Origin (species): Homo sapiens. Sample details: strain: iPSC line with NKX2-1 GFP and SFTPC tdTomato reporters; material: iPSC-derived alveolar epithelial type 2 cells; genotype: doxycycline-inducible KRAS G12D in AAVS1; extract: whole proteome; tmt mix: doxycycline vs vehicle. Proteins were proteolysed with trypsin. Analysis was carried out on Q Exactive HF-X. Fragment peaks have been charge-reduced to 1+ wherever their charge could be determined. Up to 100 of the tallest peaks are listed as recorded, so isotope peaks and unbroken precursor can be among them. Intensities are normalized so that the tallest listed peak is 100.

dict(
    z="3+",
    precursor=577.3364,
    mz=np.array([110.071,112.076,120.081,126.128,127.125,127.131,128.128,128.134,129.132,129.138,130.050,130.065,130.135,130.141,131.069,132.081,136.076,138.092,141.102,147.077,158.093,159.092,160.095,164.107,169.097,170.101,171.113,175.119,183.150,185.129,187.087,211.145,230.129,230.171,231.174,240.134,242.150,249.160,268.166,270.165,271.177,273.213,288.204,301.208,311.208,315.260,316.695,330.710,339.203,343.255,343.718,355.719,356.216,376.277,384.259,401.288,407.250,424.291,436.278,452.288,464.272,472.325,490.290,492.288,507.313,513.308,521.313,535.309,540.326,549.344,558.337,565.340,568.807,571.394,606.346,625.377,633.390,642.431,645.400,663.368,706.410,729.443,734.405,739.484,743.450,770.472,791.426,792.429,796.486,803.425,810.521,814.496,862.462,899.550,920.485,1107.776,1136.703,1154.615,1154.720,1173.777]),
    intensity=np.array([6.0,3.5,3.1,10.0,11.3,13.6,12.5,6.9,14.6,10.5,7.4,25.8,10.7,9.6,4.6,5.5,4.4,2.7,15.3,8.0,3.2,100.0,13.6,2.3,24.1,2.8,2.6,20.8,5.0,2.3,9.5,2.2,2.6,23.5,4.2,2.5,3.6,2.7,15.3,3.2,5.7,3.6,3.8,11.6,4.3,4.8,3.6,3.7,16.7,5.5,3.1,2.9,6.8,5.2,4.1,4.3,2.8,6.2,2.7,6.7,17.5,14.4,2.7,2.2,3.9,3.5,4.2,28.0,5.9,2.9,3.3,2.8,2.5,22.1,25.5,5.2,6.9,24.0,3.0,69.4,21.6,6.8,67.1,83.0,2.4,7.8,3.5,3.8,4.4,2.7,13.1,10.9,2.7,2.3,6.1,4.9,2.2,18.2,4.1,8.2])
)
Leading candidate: [TMT6plex]-AYAAGAWAPAVALLR (prob. 99%)
Modifications: a TMT 6/10/11-plex tag on the N-terminus
Elemental formula: C79[13C]4H129N20[15N]O19
Calculated mass: 1728.9878 Da
Backbone bonds with an ion: 14 of 14
Neutral mass: 1728.987 Da
Order not fixed by the main ion series: none
Ion assignments: 126.128: reporter ion | 127.125: reporter ion | 127.131: reporter ion | 128.128: reporter ion | 128.134: reporter ion | 129.132: reporter ion | 129.138: reporter ion | 130.135: reporter ion | 130.141: reporter ion | 136.076: imm Y | 141.102: internal AP-CO | 158.093: y1-NH3 | 159.092: imm W | 160.095: imm W 13C | 169.097: internal AP | 170.101: internal AP 13C | 171.113: internal AV | 175.119: y1 | 185.129: internal AL | 230.171: intact tag | 231.174: intact tag 13C | 240.134: internal APA | 242.150: internal AVA | 268.166: internal PAV | 271.177: y2-NH3 | 273.213: a1 | 288.204: y2 | 301.208: b1 | 339.203: internal APAV | 384.259: y3-NH3 | 401.288: y3 | 436.278: a2 | 452.288: internal PAVAL | 464.272: b2 | 472.325: y4 | 490.290: y9-NH3²⁺ | 507.313: a3 | 535.309: b3 | 571.394: y5 | 606.346: b4 | 642.431: y6 | 663.368: b5 | 706.410: a6 | 734.405: b6 | 739.484: y7 | 810.521: y8 | 920.485: b7